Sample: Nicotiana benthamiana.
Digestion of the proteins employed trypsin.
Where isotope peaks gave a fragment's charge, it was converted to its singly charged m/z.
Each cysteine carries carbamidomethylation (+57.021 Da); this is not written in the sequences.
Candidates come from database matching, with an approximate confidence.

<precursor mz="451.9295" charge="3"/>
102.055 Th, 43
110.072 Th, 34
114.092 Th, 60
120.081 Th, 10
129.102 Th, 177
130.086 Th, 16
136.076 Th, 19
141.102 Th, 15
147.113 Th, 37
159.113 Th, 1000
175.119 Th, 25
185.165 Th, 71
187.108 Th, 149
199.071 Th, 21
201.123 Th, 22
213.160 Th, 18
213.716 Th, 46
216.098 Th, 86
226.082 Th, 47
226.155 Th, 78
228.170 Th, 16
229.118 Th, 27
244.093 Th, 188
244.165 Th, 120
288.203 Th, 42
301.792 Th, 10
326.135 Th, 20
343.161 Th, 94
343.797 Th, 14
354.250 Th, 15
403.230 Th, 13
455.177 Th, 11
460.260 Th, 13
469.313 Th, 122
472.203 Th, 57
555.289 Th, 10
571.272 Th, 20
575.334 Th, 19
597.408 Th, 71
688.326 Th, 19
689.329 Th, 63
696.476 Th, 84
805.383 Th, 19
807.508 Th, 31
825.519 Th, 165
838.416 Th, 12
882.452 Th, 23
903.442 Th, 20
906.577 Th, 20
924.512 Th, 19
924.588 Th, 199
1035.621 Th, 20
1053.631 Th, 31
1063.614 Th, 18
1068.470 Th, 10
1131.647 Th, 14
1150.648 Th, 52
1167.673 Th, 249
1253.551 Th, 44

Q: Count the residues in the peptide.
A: Residue count: 12.

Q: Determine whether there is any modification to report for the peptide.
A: No reportable modification.

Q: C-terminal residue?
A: K, that is, lysine.

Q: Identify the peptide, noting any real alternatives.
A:
- SVNEVEVKPKPK, probability 0.99

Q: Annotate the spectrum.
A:
E immonium 102.055
y1-H2O 129.102
y1-NH3 130.086
y1 147.113
a2 159.113
b2 187.108
internal EV-CO 201.123
internal NE-CO 216.098
internal NE-H2O 226.082
y2-H2O 226.155
internal VK 228.170
internal EV 229.118
internal NE 244.093
y2 244.165
internal VNE 343.161
y3-H2O 354.250
y4 469.313
internal NEVE 472.203
y10-H2O++ 575.334
y5 597.408
y6 696.476
y7-H2O 807.508
y7 825.519
y8-H2O 906.577
y8 924.588
y9-H2O 1035.621
y9 1053.631
y10-NH3 1150.648
y10 1167.673

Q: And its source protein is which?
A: Mitotic checkpoint protein BUB3.1 (LOC104227032, A0A1U7WFN0, Nicotiana sylvestris), residues 322 to 333; number of other genes with the same peptide: 1.

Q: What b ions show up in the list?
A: b2.